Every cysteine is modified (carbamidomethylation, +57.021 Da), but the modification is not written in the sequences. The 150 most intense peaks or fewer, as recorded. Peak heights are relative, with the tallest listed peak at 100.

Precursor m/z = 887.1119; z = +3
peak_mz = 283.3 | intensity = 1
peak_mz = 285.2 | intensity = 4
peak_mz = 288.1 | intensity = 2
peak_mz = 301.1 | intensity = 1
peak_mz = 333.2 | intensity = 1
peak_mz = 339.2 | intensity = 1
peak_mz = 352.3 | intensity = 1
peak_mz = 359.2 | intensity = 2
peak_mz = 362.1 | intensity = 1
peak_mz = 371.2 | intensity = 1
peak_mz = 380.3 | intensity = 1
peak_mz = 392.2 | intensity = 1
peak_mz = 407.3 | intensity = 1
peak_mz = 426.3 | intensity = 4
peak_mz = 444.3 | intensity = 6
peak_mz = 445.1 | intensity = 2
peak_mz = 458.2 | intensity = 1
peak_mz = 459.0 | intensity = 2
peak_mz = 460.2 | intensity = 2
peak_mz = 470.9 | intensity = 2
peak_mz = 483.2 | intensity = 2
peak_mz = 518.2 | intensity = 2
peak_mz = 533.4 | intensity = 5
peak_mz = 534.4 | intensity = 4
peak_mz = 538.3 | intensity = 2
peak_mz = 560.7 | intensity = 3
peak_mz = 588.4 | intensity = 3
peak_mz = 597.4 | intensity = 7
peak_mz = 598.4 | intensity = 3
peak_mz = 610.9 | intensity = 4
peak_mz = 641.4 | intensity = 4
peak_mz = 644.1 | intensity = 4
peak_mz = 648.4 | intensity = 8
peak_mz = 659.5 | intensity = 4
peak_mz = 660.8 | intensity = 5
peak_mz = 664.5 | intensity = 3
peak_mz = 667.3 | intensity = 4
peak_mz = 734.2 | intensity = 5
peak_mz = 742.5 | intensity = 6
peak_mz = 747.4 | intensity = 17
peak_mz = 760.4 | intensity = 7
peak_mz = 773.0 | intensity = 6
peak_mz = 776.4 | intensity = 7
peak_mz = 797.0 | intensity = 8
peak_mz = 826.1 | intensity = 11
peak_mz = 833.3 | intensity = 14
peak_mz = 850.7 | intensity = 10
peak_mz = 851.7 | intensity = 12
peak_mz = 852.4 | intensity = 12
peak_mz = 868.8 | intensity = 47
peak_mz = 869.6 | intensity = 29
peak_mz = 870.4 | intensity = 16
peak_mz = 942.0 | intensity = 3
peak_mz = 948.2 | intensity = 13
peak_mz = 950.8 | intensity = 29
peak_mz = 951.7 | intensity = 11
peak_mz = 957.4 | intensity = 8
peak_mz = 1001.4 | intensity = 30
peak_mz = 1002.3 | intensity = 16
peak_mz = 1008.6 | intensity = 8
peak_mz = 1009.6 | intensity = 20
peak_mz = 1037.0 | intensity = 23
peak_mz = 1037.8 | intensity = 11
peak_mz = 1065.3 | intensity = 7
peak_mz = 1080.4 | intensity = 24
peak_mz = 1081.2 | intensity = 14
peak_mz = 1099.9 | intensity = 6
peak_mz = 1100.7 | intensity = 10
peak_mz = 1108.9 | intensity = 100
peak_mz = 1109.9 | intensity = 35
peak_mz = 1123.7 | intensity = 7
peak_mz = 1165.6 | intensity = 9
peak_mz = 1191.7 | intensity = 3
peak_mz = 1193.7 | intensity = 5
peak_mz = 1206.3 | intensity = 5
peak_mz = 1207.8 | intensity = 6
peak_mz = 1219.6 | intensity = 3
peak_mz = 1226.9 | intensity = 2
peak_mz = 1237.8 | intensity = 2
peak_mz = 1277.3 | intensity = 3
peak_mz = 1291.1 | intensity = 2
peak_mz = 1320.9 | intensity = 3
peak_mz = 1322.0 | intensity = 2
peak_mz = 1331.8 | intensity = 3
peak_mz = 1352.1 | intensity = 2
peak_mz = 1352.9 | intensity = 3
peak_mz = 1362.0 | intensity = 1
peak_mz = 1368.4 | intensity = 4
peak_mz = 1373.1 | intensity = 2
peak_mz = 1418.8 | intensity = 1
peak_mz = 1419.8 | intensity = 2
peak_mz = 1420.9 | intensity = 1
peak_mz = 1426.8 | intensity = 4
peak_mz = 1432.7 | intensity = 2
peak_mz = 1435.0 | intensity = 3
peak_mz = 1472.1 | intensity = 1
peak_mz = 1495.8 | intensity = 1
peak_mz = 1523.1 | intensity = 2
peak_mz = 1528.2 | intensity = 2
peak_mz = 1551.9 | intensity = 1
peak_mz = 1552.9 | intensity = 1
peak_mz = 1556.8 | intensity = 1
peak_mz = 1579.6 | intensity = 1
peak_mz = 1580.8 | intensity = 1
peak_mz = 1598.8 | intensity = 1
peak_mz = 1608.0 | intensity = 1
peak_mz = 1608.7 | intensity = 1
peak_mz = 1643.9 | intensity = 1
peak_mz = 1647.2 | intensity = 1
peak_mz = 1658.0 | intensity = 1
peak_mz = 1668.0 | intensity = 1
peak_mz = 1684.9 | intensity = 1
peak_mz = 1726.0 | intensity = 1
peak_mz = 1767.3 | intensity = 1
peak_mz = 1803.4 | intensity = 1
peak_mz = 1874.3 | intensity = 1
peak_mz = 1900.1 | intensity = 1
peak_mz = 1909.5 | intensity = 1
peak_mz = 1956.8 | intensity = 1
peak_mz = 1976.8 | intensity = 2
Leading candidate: ASGDIGSATPEESHLVVYVVDTVTGR
Match probability: 0.99
Modifications: none | Molecular formula: C114H183N31O42 | Theoretical neutral mass: 2658.3137 Da | Precursor error: +0.1 ppm | Bond coverage: 14 of 25 | Precursor neutral mass: 2658.314 Da | Order not fixed by the main ion series: A1-D4, P10-E12, S13-H14, Y18-V19, T22-R26
Ions assigned:
b5-18: 426.3
b5: 444.3
b5 iso1: 445.1
y5: 533.4
b7: 588.4
b8-18: 641.4
y6: 648.4
b8: 659.5
b9-18: 742.5
y7: 747.4
b9: 760.4
y14^2: 773.0
b16^2: 776.4
b17^2: 826.1
b19-18^2: 948.2
y17^2: 950.8
b19^2: 957.4
y18^2: 1001.4
y9: 1009.6
y19^2: 1037.0
y20^2: 1080.4
y21^2: 1108.9
y22^2: 1165.6
y11: 1207.8
y12: 1320.9
y12 iso1: 1322.0

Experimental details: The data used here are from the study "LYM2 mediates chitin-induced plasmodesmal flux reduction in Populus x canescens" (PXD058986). Sample from Populus tremula x Populus alba. Sample details: strain: INRA 717-1B4; material: leaf; extract: chitin bead affinity pull-down, SDS-PAGE gel slice in-gel tryptic digest. The enzyme used for digestion was trypsin. Data acquired on LTQ Orbitrap Velos. Fragment m/z values are accurate only to about 0.5.